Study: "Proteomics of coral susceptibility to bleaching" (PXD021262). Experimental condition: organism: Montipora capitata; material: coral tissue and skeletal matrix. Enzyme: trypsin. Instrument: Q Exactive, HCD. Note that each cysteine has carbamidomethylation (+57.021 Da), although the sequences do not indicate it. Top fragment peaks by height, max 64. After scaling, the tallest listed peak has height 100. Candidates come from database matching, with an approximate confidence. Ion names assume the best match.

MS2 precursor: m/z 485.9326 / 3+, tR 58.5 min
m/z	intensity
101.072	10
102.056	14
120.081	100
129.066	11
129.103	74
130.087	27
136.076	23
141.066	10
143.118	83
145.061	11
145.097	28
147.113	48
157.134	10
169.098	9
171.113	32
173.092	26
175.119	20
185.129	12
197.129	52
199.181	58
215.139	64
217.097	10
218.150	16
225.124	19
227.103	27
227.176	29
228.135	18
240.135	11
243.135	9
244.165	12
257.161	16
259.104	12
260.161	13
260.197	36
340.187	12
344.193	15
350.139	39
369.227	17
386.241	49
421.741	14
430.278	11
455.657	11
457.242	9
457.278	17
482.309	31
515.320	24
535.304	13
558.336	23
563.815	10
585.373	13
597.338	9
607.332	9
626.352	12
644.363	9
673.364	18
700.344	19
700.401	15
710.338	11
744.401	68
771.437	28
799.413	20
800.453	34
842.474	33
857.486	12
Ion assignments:
mz,ion
147.113,y1
218.150,y2
145.097,y3^2
386.241,y4
457.278,y5
585.373,y6
700.401,y7
771.437,y8
842.474,y9
421.741,y9^2
535.304,y12^2
563.815,y13^2
607.332,y14^2
243.135,b2
129.103,y1-H2O
130.087,y1-NH3
225.124,b2-H2O
102.056,a1
215.139,a2
228.135,internal GGL
240.135,internal APA
259.104,internal SGGG
Proposed peptide: ELSGGGLAADKAPAAK
Probability: 99%
Calculated mass: 1454.7729 Da; Precursor error: +2.1 ppm; Matched intensity: 35%; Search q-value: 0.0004; Neutral mass: 1454.776 Da; Stretches of unproven order: E1-L2, G5-L7